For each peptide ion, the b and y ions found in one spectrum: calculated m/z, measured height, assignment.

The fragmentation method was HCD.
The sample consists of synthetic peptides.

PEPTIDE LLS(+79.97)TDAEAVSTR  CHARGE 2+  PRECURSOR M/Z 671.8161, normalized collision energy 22
175.119 5 y1
227.175 53 b2
276.167 8 y2
363.199 70 y3
394.174 16 b3
462.267 24 y4
533.304 42 y5
610.248 21 b5
615.274 30 y11^2
662.347 42 y6
681.286 4 b6
733.384 42 y7
810.328 7 b7
848.411 38 y8
881.365 8 b8
949.458 35 y9
980.434 18 b9
1116.457 100 y10

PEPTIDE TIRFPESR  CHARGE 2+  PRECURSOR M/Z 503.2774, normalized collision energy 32
175.119 31 y1
215.139 10 b2
262.151 100 y2
371.240 14 b3
391.194 2 y3
396.212 5 y6^2
452.754 6 y7^2
488.246 21 y4
518.309 6 b4
615.361 1 b5
635.315 23 y5
744.404 57 b6
791.416 1 y6
831.436 7 b7

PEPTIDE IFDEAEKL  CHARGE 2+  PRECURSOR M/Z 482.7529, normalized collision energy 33
132.102 12 y1
260.197 71 y2
261.160 20 b2
376.187 9 b3
389.239 18 y3
460.277 23 y4
589.319 28 y5
704.346 100 y6
833.404 9 b7
851.415 91 y7

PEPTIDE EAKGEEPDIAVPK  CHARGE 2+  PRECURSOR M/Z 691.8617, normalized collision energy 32
147.113 10 y1
244.166 100 y2
329.182 2 b3
343.234 7 y3
386.203 3 b4
414.271 3 y4
485.230 3 b9^2
515.246 4 b5
527.355 5 y5
591.822 13 y11^2
627.340 3 y12^2
644.289 8 b6
739.435 9 y7
856.368 10 b8
868.477 4 y8
969.452 2 b9
997.520 3 y9
1040.490 9 b10
1054.542 16 y10
1139.558 11 b11
1182.636 1 y11

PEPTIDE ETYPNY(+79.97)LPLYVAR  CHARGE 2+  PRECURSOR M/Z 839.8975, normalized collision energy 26
175.119 1 y1
231.098 1 b2
246.156 3 y2
345.224 3 y3
508.288 3 y4
594.794 1 y9^2
643.321 100 y10^2
718.425 16 y6
724.852 22 y11^2
831.509 6 y7
1074.538 2 y8
1188.581 4 y9
1285.634 12 y10